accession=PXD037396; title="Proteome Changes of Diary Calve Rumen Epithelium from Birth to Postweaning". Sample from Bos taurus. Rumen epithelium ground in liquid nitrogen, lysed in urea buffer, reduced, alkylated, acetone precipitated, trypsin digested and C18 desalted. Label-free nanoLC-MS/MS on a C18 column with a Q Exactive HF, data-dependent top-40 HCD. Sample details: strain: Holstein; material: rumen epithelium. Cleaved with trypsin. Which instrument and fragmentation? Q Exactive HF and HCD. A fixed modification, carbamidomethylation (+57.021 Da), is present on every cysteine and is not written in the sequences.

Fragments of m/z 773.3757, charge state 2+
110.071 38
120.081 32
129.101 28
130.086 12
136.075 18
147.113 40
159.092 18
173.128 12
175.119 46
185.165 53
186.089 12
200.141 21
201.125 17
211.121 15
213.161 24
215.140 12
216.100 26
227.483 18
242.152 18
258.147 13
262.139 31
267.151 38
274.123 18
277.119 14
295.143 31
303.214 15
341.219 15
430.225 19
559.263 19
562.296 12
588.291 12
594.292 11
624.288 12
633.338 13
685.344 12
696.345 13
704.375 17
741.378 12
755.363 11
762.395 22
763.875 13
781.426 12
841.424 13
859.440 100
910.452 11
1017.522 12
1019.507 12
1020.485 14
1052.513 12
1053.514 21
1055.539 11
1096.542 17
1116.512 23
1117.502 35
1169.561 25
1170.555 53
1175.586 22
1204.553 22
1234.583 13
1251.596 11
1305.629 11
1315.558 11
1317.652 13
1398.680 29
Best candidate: FFYAGTPPAGPAAAAH, 0.55; alternatively another sequence or form, 0.45
Fragment ions:
110.071 38 imm. H
120.081 32 imm. F
129.101 28 ?
130.086 12 ?
136.075 18 imm. Y
147.113 40 ?
159.092 18 ?
173.128 12 ?
175.119 46 ?
185.165 53 ?
186.089 12 ?
200.141 21 ?
201.125 17 ?
211.121 15 ?
213.161 24 ?
215.140 12 ?
216.100 26 ?
227.483 18 ?
242.152 18 ?
258.147 13 ?
262.139 31 ?
267.151 38 a2
274.123 18 ?
277.119 14 ?
295.143 31 b2
303.214 15 ?
341.219 15 ?
430.225 19 y10^2+
559.263 19 ?
562.296 12 ?
588.291 12 ?
594.292 11 y7
624.288 12 ?
633.338 13 ?
685.344 12 ?
696.345 13 ?
704.375 17 ?
741.378 12 ?
755.363 11 ?
762.395 22 y9
763.875 13 ?
781.426 12 ?
841.424 13 ?
859.440 100 y10
910.452 11 ?
1017.522 12 y12
1019.507 12 ?
1020.485 14 ?
1052.513 12 ?
1053.514 21 ?
1055.539 11 ?
1096.542 17 ?
1116.512 23 ?
1117.502 35 ?
1169.561 25 ?
1170.555 53 ?
1175.586 22 ?
1204.553 22 ?
1234.583 13 ?
1251.596 11 y14
1305.629 11 ?
1315.558 11 ?
1317.652 13 ?
1398.680 29 y15